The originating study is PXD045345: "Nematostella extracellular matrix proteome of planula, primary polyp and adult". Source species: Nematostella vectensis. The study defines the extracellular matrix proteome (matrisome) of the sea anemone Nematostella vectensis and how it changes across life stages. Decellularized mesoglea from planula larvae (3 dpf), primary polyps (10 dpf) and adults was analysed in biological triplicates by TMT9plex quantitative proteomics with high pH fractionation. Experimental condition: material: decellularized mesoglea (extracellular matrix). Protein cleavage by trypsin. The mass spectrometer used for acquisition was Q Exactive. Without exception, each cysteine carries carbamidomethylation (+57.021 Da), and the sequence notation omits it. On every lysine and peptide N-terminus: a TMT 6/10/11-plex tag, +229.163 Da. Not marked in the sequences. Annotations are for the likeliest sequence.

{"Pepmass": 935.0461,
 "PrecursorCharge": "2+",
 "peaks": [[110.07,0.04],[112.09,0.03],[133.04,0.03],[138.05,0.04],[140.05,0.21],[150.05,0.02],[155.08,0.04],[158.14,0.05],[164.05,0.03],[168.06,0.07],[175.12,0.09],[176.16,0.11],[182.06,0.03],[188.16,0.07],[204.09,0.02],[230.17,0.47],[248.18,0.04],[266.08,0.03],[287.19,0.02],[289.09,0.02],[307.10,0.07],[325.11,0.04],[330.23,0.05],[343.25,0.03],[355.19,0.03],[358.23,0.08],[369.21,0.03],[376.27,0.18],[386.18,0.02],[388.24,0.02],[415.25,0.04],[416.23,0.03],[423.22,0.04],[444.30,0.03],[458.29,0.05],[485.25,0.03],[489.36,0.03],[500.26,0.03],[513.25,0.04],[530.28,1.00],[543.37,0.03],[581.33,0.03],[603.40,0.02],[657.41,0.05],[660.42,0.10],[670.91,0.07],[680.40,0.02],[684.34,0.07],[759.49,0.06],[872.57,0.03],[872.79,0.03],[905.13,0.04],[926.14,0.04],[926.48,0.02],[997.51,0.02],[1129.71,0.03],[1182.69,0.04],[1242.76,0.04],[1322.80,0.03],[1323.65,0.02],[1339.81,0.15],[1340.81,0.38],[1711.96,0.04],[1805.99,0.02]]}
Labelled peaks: 376.27 y1 +K; 489.36 y2 +I; 603.40 y3 +N; 660.42 y4 +G; 759.49 y5 +V; 872.57 y6 +I; 1129.71 y9 +GTV; 1242.76 y10 +P(+15.99); 1339.81 y11 +P; 358.23 b1 +Q; 415.25 b2 +G; 530.28 b3 +D; 997.51 b8; 513.25 b3-NH3; 330.23 a1; 581.33 PP(+15.99)GTVI internal; 230.17 cleaved tag
Matches:
1) QGDPP(+15.99)GTVIVGNIK	0.90
PTMs: oxidation on P5; Formula: C77[13C]8H143N19[15N]2O25; Calculated monoisotopic mass: 1868.0773 Da; Cleavages seen: 11 of 13; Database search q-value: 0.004; Stretches of unproven order: G6-V8